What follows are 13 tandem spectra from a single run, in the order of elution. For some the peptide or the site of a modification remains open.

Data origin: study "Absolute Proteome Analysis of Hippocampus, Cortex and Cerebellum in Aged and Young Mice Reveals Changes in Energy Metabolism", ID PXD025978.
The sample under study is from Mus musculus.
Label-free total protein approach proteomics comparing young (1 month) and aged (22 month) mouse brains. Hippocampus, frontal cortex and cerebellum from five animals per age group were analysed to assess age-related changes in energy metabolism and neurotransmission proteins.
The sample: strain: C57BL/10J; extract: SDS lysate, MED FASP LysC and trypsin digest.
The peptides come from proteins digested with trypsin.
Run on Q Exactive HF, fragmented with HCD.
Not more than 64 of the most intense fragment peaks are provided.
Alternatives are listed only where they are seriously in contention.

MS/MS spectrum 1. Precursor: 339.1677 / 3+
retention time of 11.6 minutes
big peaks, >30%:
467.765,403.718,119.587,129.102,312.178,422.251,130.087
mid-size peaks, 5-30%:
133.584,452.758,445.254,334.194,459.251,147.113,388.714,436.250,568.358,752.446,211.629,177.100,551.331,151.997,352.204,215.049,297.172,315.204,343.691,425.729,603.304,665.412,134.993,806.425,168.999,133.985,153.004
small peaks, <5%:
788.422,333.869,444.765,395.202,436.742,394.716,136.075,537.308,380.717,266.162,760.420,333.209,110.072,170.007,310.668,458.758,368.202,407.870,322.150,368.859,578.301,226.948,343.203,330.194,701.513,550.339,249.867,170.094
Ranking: no reliable match
Precursor neutral mass: 1014.481 Da

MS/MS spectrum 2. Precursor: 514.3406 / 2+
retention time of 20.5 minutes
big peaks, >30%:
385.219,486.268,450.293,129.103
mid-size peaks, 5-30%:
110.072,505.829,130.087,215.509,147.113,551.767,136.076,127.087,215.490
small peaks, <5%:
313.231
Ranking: no peptide assigned
Precursor neutral mass: 1026.667 Da

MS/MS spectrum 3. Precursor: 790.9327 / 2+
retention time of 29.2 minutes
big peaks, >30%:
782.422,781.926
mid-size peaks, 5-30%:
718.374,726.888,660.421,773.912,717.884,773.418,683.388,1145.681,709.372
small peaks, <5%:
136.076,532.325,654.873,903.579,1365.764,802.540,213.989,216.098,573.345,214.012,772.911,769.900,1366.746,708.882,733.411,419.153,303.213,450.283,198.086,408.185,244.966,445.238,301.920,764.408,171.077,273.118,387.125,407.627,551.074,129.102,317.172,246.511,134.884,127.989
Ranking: none found
Precursor neutral mass: 1579.851 Da

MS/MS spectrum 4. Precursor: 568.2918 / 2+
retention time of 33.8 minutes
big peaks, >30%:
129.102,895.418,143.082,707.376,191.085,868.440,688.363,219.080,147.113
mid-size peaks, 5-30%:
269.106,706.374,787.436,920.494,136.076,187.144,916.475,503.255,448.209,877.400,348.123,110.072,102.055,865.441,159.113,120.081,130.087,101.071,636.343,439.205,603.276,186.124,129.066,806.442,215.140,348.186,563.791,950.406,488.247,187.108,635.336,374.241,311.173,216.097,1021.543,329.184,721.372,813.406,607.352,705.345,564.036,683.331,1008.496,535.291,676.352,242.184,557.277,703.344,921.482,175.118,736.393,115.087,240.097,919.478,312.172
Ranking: unknown
Precursor neutral mass: 1134.569 Da
Seems to contain ions of: LTNVATSVSNK, charge 2, m/z 567.31; its peaks: 147.113 y1, 215.140 b2, 329.184 b3, 348.186 y3, 635.336 y6, 706.374 y7, 919.478 y9

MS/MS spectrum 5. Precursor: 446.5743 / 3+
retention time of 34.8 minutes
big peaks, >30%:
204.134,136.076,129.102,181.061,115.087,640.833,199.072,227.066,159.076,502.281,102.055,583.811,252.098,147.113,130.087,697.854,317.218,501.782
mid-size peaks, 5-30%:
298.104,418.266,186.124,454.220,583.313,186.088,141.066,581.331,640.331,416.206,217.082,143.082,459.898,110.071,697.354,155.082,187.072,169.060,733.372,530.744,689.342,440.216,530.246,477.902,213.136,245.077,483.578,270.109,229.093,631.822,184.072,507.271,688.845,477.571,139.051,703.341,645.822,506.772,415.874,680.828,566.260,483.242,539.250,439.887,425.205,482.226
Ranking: not identified
Precursor neutral mass: 1336.701 Da

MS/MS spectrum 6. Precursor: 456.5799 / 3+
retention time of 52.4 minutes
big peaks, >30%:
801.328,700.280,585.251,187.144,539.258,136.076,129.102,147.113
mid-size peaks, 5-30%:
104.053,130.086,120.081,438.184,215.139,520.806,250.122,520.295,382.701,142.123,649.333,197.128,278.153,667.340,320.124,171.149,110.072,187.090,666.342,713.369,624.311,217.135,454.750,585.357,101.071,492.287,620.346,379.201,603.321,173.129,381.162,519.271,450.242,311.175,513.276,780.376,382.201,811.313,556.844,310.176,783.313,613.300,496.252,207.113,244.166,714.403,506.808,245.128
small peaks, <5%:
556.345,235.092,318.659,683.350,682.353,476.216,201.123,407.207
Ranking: unassigned
Precursor neutral mass: 1366.718 Da

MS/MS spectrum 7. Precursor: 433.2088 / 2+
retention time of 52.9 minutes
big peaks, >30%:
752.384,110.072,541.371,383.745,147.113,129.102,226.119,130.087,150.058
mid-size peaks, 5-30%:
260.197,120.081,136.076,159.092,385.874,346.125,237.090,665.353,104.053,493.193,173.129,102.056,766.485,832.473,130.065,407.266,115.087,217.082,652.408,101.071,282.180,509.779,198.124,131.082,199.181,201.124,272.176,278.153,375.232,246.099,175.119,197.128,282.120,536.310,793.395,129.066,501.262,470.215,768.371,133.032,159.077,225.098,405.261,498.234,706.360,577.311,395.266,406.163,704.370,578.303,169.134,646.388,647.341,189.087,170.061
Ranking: no reliable match
Precursor neutral mass: 864.403 Da

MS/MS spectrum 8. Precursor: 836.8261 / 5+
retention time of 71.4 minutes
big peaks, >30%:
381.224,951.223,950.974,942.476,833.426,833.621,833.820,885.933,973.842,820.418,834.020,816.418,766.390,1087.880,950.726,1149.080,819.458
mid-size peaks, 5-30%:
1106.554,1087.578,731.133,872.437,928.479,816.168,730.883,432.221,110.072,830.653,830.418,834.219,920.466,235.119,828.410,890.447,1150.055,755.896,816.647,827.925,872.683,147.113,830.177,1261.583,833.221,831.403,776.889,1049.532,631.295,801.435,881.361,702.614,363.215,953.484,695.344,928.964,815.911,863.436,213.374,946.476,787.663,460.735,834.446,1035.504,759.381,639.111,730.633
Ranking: unassigned
Precursor neutral mass: 4179.094 Da

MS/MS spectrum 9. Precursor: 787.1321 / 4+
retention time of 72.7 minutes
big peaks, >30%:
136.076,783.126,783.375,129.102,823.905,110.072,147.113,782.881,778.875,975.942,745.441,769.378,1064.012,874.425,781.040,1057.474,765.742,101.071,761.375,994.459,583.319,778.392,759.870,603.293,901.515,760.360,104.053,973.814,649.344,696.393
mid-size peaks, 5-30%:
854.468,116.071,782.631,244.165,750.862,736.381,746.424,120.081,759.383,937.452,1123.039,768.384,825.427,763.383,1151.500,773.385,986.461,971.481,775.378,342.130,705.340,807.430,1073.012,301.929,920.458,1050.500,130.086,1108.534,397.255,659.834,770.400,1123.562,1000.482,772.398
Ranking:
1. NTGDHFVLYMGSRQATGDYMGVSLRNQK (90%)
Modifications: none | Intensity explained: 46% | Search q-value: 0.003 | Precursor neutral mass: 3144.499 Da
Ion assignments: 101.071 immonium Q, 104.053 immonium M, 110.072 immonium H, 120.081 immonium F, 129.102 y1-H2O, 130.086 y1-NH3, 136.076 immonium Y, 147.113 y1, 745.441 y6, 761.375 y14-H2O++, 782.631 parent-H2O++++, 782.881 parent-NH3++++, 783.126 parent-NH3++++ M+1, 783.375 parent-NH3++++ M+2, 825.427 y22+++, 874.425 y23+++, 901.515 y8, 975.942 b18++, 1000.482 b27+++, 1057.474 b19++, 1123.039 y20-NH3++, 1151.500 b21++

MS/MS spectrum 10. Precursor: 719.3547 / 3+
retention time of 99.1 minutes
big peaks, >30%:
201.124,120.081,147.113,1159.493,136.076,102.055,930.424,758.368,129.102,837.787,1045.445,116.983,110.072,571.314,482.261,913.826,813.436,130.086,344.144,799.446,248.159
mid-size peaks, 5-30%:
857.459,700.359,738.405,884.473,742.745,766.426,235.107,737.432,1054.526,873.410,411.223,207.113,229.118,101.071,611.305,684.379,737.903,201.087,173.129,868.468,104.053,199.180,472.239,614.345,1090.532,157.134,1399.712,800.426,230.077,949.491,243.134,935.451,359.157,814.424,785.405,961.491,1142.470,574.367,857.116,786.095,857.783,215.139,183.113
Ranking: no confident match
Precursor neutral mass: 2155.042 Da

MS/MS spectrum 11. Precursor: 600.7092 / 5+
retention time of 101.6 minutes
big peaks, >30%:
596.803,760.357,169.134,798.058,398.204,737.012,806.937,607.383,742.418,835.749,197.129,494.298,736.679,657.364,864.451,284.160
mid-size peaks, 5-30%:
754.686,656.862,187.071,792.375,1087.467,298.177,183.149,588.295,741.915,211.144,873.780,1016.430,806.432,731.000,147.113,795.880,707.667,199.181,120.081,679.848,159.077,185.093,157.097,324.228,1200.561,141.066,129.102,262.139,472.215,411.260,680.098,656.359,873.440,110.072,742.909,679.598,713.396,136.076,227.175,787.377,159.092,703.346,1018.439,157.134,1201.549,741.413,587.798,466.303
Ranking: no peptide assigned
Precursor neutral mass: 2998.510 Da

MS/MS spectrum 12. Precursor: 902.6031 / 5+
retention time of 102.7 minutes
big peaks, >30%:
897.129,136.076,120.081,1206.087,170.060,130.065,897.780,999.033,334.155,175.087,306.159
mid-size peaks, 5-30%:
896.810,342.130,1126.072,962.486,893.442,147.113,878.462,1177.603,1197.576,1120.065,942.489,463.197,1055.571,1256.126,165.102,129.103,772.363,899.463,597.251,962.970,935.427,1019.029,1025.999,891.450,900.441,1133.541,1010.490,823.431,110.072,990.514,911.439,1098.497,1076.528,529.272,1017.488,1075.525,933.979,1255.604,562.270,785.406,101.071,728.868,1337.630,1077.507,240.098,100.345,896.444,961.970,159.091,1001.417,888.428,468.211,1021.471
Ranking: unidentified
Precursor neutral mass: 4507.979 Da

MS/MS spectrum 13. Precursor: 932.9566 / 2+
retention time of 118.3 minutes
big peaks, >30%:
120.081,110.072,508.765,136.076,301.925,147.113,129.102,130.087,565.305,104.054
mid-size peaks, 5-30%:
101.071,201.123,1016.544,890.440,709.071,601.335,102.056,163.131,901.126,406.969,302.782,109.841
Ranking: no reliable match
Precursor neutral mass: 1863.899 Da